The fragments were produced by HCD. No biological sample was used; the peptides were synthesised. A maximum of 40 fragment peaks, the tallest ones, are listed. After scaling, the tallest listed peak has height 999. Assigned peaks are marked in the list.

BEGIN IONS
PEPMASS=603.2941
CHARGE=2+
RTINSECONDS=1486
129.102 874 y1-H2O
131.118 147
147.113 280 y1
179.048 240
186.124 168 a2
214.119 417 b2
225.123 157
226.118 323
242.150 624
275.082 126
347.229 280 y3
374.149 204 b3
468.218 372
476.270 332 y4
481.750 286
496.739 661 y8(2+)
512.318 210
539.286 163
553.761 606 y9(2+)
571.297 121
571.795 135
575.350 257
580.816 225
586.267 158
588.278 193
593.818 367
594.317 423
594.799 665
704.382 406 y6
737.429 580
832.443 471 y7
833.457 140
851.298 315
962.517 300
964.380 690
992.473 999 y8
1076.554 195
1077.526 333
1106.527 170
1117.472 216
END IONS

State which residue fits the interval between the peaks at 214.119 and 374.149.
The residue matching the gap of 160.030 is cysteine (C) with carbamidomethylation, residue mass 160.031.

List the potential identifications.
VNC[+57.0215]QEVESLK
Probability correct: 99%

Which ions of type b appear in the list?
b2 and b3.

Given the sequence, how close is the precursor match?
The theoretical value, m/z 603.2952, yields a relative error of -1.8 ppm.